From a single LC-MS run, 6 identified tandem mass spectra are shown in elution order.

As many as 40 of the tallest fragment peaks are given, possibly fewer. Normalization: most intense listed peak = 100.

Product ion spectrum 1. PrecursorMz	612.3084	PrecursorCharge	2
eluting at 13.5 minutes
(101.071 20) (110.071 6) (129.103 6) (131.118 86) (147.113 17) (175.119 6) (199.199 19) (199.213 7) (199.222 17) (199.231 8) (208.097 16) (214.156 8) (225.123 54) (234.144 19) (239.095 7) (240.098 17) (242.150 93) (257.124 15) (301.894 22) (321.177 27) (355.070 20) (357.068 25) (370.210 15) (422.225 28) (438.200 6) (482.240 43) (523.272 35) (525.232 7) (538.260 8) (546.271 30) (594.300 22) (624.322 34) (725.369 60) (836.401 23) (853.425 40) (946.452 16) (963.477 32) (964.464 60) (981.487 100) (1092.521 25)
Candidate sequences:
* LQQQTTTTSSK isolated at M+1 | 90%
Explained intensity: 71%
Matched peaks:
(101.071 20)(immonium Q) (110.071 6)(?) (129.103 6)(y1-H2O) (131.118 86)(?) (147.113 17)(y1) (175.119 6)(?) (199.199 19)(?) (199.213 7)(?) (199.222 17)(?) (199.231 8)(?) (208.097 16)(?) (214.156 8)(a2) (225.123 54)(b2-NH3) (234.144 19)(y2) (239.095 7)(?) (240.098 17)(?) (242.150 93)(b2) (257.124 15)(internal QQ) (301.894 22)(?) (321.177 27)(y3) (355.070 20)(?) (357.068 25)(?) (370.210 15)(b3) (422.225 28)(y4) (438.200 6)(?) (482.240 43)(y9-H2O^2+) (523.272 35)(y5) (525.232 7)(?) (538.260 8)(?) (546.271 30)(y10-H2O^2+) (594.300 22)(?) (624.322 34)(y6) (725.369 60)(y7) (836.401 23)(y8-NH3) (853.425 40)(y8) (946.452 16)(?) (963.477 32)(y9-H2O) (964.464 60)(y9-NH3) (981.487 100)(y9) (1092.521 25)(y10-NH3)

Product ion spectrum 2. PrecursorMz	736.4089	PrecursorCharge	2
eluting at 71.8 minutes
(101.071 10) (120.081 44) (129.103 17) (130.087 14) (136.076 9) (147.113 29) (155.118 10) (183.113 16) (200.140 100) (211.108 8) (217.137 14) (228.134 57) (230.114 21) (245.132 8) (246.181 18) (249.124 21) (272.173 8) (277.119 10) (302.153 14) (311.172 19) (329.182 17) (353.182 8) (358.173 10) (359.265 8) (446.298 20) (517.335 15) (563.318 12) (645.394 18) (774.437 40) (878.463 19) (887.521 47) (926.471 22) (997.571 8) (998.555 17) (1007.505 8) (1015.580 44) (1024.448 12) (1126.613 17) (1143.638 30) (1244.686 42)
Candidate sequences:
* NLTQQLEQASIVK | 99%
Explained intensity: 74%
Matched peaks:
(101.071 10)(immonium Q) (120.081 44)(?) (129.103 17)(y1-H2O) (130.087 14)(y1-NH3) (136.076 9)(?) (147.113 29)(y1) (155.118 10)(?) (183.113 16)(?) (200.140 100)(a2) (211.108 8)(b2-NH3) (217.137 14)(?) (228.134 57)(b2) (230.114 21)(internal TQ) (245.132 8)(?) (246.181 18)(y2) (249.124 21)(?) (272.173 8)(?) (277.119 10)(?) (302.153 14)(?) (311.172 19)(b3-H2O) (329.182 17)(b3) (353.182 8)(?) (358.173 10)(internal TQQ) (359.265 8)(y3) (446.298 20)(y4) (517.335 15)(y5) (563.318 12)(y10-H2O^2+) (645.394 18)(y6) (774.437 40)(y7) (878.463 19)(?) (887.521 47)(y8) (926.471 22)(?) (997.571 8)(y9-H2O) (998.555 17)(y9-NH3) (1007.505 8)(?) (1015.580 44)(y9) (1024.448 12)(?) (1126.613 17)(y10-NH3) (1143.638 30)(y10) (1244.686 42)(y11)

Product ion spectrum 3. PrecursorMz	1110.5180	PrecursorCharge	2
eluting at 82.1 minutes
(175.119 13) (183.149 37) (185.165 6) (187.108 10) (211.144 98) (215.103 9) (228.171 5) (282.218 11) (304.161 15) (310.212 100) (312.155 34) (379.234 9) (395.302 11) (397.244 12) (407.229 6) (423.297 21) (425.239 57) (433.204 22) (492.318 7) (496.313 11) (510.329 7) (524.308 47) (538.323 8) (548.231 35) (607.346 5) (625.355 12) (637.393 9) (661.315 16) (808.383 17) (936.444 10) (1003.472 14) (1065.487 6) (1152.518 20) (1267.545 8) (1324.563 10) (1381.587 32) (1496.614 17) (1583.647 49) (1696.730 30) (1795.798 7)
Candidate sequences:
* DVPLVISDGGDSEQFIDEER | 99%
Explained intensity: 93%
Matched peaks:
(175.119 13)(y1) (183.149 37)(internal PL-CO) (185.165 6)(?) (187.108 10)(a2) (211.144 98)(internal PL) (215.103 9)(b2) (228.171 5)(?) (282.218 11)(?) (304.161 15)(y2) (310.212 100)(internal VPL) (312.155 34)(b3) (379.234 9)(?) (395.302 11)(?) (397.244 12)(a4) (407.229 6)(b4-H2O) (423.297 21)(internal PLVI) (425.239 57)(b4) (433.204 22)(y3) (492.318 7)(?) (496.313 11)(a5) (510.329 7)(internal PLVIS) (524.308 47)(b5) (538.323 8)(?) (548.231 35)(y4) (607.346 5)(?) (625.355 12)(internal PLVISD) (637.393 9)(b6) (661.315 16)(y5) (808.383 17)(y6) (936.444 10)(y7) (1003.472 14)(y18^2+) (1065.487 6)(y8) (1152.518 20)(y9) (1267.545 8)(y10) (1324.563 10)(y11) (1381.587 32)(y12) (1496.614 17)(y13) (1583.647 49)(y14) (1696.730 30)(y15) (1795.798 7)(y16)

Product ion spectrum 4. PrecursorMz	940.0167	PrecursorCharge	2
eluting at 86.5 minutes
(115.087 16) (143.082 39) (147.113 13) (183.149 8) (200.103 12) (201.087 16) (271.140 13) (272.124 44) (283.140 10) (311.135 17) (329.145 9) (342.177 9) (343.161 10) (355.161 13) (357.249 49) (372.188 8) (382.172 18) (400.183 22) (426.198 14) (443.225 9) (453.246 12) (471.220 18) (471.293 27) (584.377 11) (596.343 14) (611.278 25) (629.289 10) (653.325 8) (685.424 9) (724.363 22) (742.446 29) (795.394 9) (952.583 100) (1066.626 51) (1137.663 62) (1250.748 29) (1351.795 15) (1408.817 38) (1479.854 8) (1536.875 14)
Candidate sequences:
* AAEAGAGTLANPLGTLNPLK | 99%
Explained intensity: 89%
Matched peaks:
(115.087 16)(a2) (143.082 39)(b2) (147.113 13)(y1) (183.149 8)(?) (200.103 12)(internal AGA) (201.087 16)(internal AE) (271.140 13)(?) (272.124 44)(b3) (283.140 10)(internal ANP) (311.135 17)(?) (329.145 9)(internal AEAG) (342.177 9)(?) (343.161 10)(b4) (355.161 13)(?) (357.249 49)(y3) (372.188 8)(a5) (382.172 18)(b5-H2O) (400.183 22)(b5) (426.198 14)(?) (443.225 9)(a6) (453.246 12)(?) (471.220 18)(b6) (471.293 27)(y4) (584.377 11)(y5) (596.343 14)(internal PLGTLN) (611.278 25)(b8-H2O) (629.289 10)(b8) (653.325 8)(?) (685.424 9)(y6) (724.363 22)(b9-H2O) (742.446 29)(y7) (795.394 9)(b10-H2O) (952.583 100)(y9) (1066.626 51)(y10) (1137.663 62)(y11) (1250.748 29)(y12) (1351.795 15)(y13) (1408.817 38)(y14) (1479.854 8)(y15) (1536.875 14)(y16)

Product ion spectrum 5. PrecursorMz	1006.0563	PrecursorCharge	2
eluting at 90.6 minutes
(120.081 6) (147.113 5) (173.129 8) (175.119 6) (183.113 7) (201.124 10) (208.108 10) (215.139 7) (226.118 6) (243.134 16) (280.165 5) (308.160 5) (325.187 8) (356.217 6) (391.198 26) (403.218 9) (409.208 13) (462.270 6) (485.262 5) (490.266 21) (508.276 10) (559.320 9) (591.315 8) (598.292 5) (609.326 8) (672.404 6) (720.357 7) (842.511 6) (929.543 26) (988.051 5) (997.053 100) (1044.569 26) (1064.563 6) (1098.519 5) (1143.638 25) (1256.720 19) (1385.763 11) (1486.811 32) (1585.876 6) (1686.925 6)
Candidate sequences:
* QPVTVTELVDSGILRPSTV | 99%
Explained intensity: 74%
Matched peaks:
(120.081 6)(?) (147.113 5)(?) (173.129 8)(?) (175.119 6)(?) (183.113 7)(?) (201.124 10)(y2-H2O) (208.108 10)(b2-H2O) (215.139 7)(internal EL-CO) (226.118 6)(b2) (243.134 16)(internal EL) (280.165 5)(?) (308.160 5)(b3-NH3) (325.187 8)(b3) (356.217 6)(?) (391.198 26)(?) (403.218 9)(y4) (409.208 13)(b4-NH3) (462.270 6)(?) (485.262 5)(?) (490.266 21)(?) (508.276 10)(b5-NH3) (559.320 9)(y5) (591.315 8)(?) (598.292 5)(?) (609.326 8)(b6-NH3) (672.404 6)(y6) (720.357 7)(?) (842.511 6)(y8) (929.543 26)(y9) (988.051 5)(?) (997.053 100)(parent-H2O^2+) (1044.569 26)(y10) (1064.563 6)(b10-H2O) (1098.519 5)(?) (1143.638 25)(y11) (1256.720 19)(y12) (1385.763 11)(y13) (1486.811 32)(y14) (1585.876 6)(y15) (1686.925 6)(y16)

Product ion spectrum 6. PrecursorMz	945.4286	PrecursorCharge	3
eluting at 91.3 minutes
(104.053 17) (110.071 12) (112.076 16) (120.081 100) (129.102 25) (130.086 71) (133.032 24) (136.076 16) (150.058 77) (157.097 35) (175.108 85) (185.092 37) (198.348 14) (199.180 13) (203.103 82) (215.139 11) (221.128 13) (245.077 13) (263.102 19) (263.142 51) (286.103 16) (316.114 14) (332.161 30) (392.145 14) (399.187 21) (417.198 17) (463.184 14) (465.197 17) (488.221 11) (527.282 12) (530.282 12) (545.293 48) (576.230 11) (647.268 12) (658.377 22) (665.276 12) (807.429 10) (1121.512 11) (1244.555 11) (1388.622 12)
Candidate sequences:
* TTFDEAMADLHTLSEDSYKDSTLIM | 90%
Explained intensity: 65%
Matched peaks:
(104.053 17)(immonium M) (110.071 12)(immonium H) (112.076 16)(?) (120.081 100)(immonium F) (129.102 25)(?) (130.086 71)(?) (133.032 24)(?) (136.076 16)(immonium Y) (150.058 77)(y1) (157.097 35)(?) (175.108 85)(a2) (185.092 37)(b2-H2O) (198.348 14)(?) (199.180 13)(?) (203.103 82)(b2) (215.139 11)(internal TL) (221.128 13)(?) (245.077 13)(internal DE) (263.102 19)(internal FD) (263.142 51)(y2) (286.103 16)(?) (316.114 14)(internal DEA) (332.161 30)(b3-H2O) (392.145 14)(internal FDE) (399.187 21)(?) (417.198 17)(internal DSTL) (463.184 14)(internal FDEA) (465.197 17)(b4) (488.221 11)(?) (527.282 12)(?) (530.282 12)(?) (545.293 48)(?) (576.230 11)(b5-H2O) (647.268 12)(b6-H2O) (658.377 22)(?) (665.276 12)(b6) (807.429 10)(y7) (1121.512 11)(?) (1244.555 11)(?) (1388.622 12)(y12)

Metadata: The material is from Homo sapiens. Fragmentation = HCD.